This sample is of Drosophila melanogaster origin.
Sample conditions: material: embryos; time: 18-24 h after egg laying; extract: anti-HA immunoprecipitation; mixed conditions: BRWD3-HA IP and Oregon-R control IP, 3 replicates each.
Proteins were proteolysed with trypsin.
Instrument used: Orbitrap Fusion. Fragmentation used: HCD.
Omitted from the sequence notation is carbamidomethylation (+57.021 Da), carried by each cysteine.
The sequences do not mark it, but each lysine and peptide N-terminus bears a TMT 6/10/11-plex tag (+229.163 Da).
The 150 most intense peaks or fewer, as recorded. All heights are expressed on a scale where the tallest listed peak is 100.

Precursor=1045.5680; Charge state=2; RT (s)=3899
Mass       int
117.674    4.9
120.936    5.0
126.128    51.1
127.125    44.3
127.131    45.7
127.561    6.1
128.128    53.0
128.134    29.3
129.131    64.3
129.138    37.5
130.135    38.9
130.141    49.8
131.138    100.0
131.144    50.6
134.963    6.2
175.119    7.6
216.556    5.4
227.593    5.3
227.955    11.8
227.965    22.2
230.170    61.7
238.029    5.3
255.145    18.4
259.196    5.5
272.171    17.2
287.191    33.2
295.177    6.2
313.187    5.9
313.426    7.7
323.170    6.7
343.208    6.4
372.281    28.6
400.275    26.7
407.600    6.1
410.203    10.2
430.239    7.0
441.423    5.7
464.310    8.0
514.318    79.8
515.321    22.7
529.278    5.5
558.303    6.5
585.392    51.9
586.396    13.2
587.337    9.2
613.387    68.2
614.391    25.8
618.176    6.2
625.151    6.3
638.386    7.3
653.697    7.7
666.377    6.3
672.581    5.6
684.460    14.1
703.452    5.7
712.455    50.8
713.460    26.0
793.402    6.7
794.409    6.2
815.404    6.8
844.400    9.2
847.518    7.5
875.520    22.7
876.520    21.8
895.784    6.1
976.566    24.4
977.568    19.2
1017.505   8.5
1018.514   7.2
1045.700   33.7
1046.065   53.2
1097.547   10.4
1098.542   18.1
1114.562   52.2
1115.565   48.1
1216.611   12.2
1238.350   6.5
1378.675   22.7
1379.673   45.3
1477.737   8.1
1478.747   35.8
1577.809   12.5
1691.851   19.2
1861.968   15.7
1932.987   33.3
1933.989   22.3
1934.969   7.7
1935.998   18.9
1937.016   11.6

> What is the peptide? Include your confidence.
GINVVYTPPQSFQSAPR
Match confidence: 99%

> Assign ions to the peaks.
* 131.138 = reporter
* 514.318 = b3+
* 613.387 = b4+
* 129.131 = reporter
* 230.170 = cleaved tag
* 128.128 = reporter
* 1114.562 = y10+
* 585.392 = a4+
* 126.128 = reporter
* 712.455 = b5+
* 131.144 = reporter
* 130.141 = reporter
* 1115.565 = y10+ isotope
* 127.131 = reporter
* 127.125 = reporter
* 130.135 = reporter
* 129.138 = reporter
* 287.191 = b1+
* 128.134 = reporter
* 372.281 = a2+
* 400.275 = b2+
* 713.460 = b5+ isotope
* 614.391 = b4+ isotope
* 976.566 = b7+
* 515.321 = b3+ isotope
* 1378.675 = y12+
* 875.520 = b6+
* 876.520 = b6+ isotope
* 977.568 = b7+ isotope
* 255.145 = y2-NH3+
* 272.171 = y2+
* 684.460 = a5+
* 586.396 = a4+ isotope
* 410.203 = int. PPQS
* 1017.505 = y9+
* 1477.737 = y13+
* 175.119 = y1+
* 847.518 = a6+
* 1018.514 = y9+ isotope
* 430.239 = y4+
* 323.170 = int. PPQ
* 558.303 = y5+
* 343.208 = y3+
* 313.187 = int. NVV
* 259.196 = a1+

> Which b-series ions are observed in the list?
b1, b2, b3, b4, b5, b6 and b7.

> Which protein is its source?
Protein argonaute-2 (AGO2, Q9VUQ5), residues 636 to 652 (shared; other genes: 1).

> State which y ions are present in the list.
y1, y2, y3, y4, y5, y9, y10, y12 and y13.